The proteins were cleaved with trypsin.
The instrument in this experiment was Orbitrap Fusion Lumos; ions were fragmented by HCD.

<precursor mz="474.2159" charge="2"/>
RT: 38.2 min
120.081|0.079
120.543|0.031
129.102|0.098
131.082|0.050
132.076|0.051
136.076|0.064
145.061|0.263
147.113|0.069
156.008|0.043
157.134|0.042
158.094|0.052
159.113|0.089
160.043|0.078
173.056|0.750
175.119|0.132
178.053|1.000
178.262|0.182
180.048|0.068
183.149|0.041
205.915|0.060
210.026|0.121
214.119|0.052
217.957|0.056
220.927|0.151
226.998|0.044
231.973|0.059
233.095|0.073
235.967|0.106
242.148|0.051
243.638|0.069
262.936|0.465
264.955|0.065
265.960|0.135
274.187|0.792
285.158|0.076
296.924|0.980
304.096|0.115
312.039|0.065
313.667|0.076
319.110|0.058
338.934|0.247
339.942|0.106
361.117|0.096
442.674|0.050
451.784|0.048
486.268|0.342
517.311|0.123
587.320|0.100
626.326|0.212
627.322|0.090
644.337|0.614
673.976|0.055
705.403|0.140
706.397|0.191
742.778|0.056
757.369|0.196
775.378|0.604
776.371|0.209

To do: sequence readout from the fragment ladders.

For the precursor at m/z 474.2159 in charge state 2+, the neutral mass is 946.417 Da.

y ions in order from the C-terminus, measured from water plus a proton (19.018):
y1 175.119: +156.101 = R
y2 274.187: +99.068 = V
y4 486.268: +212.081 = possibly D + P
y5 587.320: +101.052 = T
y6 644.337: +57.017 = G
y7 775.378: +131.041 = M
Difference between MH+ and the last y ion: 172.05 = possibly D + G

b series, read from the N-terminus, beginning at a proton (1.007):
b? 173.056: +172.049 = possibly D + G
b? 304.096: +131.040 = M
b? 361.117: +57.021 = G

That gives {172.049}MGT{212.081}VR; these steps do not settle the rest.

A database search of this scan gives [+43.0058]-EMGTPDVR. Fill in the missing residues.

- [+43.0058]-E: calculated 172.048, observed 172.049
- PD: calculated 212.080, observed 212.081
Whole peptide: calculated 946.418 Da, measured 946.417.

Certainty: 90%
Assigned peaks:
- 145.061: a1
- 158.094: y1-NH3
- 173.056: b1
- 175.119: y1
- 243.638: y4++
- 274.187: y2
- 285.158: y5-H2O++
- 304.096: b2
- 313.667: y6-H2O++
- 361.117: b3
- 486.268: y4
- 587.320: y5
- 626.326: y6-H2O
- 644.337: y6
- 757.369: y7-H2O
- 775.378: y7